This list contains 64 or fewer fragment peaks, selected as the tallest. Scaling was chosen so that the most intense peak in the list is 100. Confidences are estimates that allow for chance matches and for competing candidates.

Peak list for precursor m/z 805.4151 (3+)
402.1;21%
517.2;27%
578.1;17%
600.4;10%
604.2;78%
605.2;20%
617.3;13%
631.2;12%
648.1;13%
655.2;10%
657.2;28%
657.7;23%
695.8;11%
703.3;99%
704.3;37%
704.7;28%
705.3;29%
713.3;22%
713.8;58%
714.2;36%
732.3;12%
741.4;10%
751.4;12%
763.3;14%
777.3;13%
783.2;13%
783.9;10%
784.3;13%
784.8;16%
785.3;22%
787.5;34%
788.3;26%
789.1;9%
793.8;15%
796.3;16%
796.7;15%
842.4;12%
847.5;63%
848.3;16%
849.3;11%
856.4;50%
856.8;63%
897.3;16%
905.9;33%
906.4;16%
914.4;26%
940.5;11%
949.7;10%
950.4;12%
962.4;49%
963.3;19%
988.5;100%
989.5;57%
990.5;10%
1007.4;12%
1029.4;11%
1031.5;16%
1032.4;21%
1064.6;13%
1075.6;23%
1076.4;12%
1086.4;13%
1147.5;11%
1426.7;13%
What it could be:
1. IREDATVEN(deam)GLNIWVVSDNLR (fairly confident)
Modifications: deamidation on N9
Molecular formula: C104H168N30O36
Theoretical neutral mass: 2413.2238 Da
Precursor error: -0.1 ppm
Explained intensity: 52%
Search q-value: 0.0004
Residues whose order the peaks leave open: I1-V7, W14-V15, N19-R21
Identified fragments: y3+ 402.1, y4+ 517.2, y5+ 604.2, y6+ 703.3, y8+ 988.5, b7+ 785.3, b8+ 914.4, b9+ 1029.4, b10+ 1086.4, b11++ 600.4, b12++ 657.2, b13+ 1426.7, b13++ 713.8, b15++ 856.8, b16++ 905.9, b17++ 949.7, b18++ 1007.4, b15-H2O++ 847.5, b17-H2O++ 940.5, y5+ 13C 605.2, y6+ 13C 704.3, y8+ 13C 989.5

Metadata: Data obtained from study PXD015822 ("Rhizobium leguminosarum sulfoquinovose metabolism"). The sample material stems from Rhizobium cf. leguminosarum. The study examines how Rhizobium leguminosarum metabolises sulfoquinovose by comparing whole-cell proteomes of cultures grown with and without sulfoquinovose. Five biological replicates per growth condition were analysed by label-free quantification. Sample details: material: whole cell lysate; treatment: sulfoquinovose. Protease used: trypsin. Fragment spectra were generated by CID and measured on LTQ Orbitrap Elite. Low-resolution MS/MS; allow 0.5 m/z on fragment masses.